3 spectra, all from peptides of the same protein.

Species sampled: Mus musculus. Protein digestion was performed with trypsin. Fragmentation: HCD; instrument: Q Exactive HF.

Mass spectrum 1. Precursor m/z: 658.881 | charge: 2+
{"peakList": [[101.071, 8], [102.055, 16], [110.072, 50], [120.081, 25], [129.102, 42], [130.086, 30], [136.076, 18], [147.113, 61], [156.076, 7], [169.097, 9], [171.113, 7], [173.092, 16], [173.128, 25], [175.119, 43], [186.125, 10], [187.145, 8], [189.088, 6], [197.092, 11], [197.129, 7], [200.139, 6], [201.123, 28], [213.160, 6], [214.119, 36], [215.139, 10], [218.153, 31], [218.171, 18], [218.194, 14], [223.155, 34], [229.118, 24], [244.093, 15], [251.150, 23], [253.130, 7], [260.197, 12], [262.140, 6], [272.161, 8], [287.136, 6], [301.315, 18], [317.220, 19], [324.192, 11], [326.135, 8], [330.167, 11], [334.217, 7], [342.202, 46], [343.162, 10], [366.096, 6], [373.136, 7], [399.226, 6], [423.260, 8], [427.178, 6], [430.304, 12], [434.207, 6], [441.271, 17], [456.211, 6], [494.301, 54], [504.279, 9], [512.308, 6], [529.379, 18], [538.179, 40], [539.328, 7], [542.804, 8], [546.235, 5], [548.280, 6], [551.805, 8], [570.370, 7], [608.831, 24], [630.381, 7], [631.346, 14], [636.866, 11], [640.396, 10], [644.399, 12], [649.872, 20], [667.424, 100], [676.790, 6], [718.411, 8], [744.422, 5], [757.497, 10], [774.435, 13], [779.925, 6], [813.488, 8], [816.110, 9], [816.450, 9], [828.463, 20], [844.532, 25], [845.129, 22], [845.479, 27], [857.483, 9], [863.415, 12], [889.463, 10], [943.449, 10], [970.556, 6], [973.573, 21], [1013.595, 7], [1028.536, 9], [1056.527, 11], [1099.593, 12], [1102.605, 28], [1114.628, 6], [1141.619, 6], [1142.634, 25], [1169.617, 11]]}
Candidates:
#1 SLEIRTLTVER, high
Identified fragments:
mz,ion
102.06,imm E
173.13,a2
175.12,y1
201.12,b2
287.14,y2-NH3
330.17,b3
494.30,y8++
504.28,y4
649.87,p-H2O++
718.41,y6
813.49,b7
857.48,y7-NH3
970.56,y8-NH3
1013.60,b9
1142.63,b10

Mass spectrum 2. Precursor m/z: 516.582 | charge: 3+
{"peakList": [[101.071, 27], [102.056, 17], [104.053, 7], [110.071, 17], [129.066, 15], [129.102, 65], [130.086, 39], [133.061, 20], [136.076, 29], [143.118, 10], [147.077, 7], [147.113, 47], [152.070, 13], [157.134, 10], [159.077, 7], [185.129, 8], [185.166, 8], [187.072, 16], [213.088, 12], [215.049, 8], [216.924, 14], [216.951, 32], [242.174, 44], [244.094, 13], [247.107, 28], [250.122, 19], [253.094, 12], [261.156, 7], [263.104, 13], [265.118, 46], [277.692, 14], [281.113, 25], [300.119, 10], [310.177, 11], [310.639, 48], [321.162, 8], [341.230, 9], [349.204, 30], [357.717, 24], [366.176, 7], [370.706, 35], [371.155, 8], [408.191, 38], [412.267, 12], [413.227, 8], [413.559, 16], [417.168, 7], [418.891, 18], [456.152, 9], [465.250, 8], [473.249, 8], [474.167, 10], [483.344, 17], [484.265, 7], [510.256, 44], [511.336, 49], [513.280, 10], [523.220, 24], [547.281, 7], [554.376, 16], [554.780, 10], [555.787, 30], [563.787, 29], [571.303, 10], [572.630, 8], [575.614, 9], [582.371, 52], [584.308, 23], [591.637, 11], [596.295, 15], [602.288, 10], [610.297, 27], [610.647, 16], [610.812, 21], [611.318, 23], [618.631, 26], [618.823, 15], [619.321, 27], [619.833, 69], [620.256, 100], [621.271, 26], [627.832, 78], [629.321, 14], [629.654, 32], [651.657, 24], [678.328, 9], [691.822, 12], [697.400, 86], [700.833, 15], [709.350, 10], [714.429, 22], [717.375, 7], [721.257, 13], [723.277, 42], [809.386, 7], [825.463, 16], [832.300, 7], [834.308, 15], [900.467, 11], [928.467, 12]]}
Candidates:
#1 LARAVADQCPDSACK, high
Identified fragments:
mz,ion
101.07,imm Q
129.10,y1-H2O
130.09,y1-NH3
147.11,y1
157.13,a2
185.13,b2
250.12,y2
300.12,int. PDS
310.64,y6++
321.16,y3
341.23,b3
349.20,b7++
371.16,int. PDSA
408.19,y4
412.27,b4
417.17,y8-H2O++
474.17,int. PDSAC
483.34,a5
511.34,b5
523.22,y5
554.38,a6
582.37,b6
697.40,b7
723.28,y7
825.46,b8
834.31,y8-NH3
900.47,a9
928.47,b9

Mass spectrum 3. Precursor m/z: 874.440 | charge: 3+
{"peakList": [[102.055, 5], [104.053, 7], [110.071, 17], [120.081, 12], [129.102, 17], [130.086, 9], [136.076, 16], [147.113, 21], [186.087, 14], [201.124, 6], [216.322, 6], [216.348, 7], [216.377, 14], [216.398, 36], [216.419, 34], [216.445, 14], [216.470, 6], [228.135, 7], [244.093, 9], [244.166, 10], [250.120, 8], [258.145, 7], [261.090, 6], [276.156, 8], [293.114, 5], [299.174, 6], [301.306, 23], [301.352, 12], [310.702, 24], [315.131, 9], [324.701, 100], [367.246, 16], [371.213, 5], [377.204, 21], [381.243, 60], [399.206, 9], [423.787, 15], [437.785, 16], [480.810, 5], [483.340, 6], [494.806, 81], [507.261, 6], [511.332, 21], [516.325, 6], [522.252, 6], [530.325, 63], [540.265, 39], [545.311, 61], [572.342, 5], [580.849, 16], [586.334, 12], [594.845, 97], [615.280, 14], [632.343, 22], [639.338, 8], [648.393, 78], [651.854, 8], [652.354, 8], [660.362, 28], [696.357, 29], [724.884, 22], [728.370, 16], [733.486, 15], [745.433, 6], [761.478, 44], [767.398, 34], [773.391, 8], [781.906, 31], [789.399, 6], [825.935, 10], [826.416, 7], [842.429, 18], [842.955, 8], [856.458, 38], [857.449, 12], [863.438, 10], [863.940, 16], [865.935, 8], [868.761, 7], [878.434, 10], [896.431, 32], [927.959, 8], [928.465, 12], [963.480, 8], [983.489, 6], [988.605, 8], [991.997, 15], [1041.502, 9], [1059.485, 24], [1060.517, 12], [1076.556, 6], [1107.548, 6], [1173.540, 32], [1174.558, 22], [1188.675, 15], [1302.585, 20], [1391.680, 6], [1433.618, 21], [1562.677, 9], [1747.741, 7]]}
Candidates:
#1 AARVIHIINAEMENYEAGVYTEK, high
Identified fragments:
mz,ion
102.06,imm E
104.05,imm M
110.07,imm H
129.10,y1-H2O
130.09,y1-NH3
136.08,imm Y
147.11,y1
186.09,int. NA
228.14,int. IN
244.09,int. EN
258.15,y2-H2O
261.09,int. EM
276.16,y2
293.11,int. YE
315.13,int. NAE
324.70,b6++
377.20,y3
381.24,b7++
437.79,b8++
483.34,a5
494.81,b9++
511.33,b5
522.25,y4-H2O
530.33,b10++
540.27,y4
586.33,b11-NH3++
594.85,b11++
639.34,y5
648.39,b6
651.85,b12-NH3++
652.35,b12-NH3++ 13C
660.36,b12++
696.36,y6
724.88,b13++
733.49,a7
761.48,b7
767.40,y7
773.39,b14-NH3++
781.91,b14++
863.44,b15++
863.94,b15++ 13C
868.76,p-NH3+++
878.43,y8-H2O
896.43,y8
927.96,b16++
928.47,b16++ 13C
963.48,b17++
983.49,b18-NH3++
988.61,b9
992.00,b18++
1041.50,y9-H2O
1059.49,y9
1173.54,y10
1188.68,b11
1302.59,y11
1433.62,y12
1562.68,y13
1747.74,y15

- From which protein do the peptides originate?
  Catenin alpha-2 (Ctnna2, Q61301).

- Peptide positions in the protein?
  SLEIRTLTVER (16-26), AARVIHIINAEMENYEAGVYTEK (547-569), LARAVADQCPDSACK (758-772).

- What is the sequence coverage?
  49 of 953 residues, which is 5%.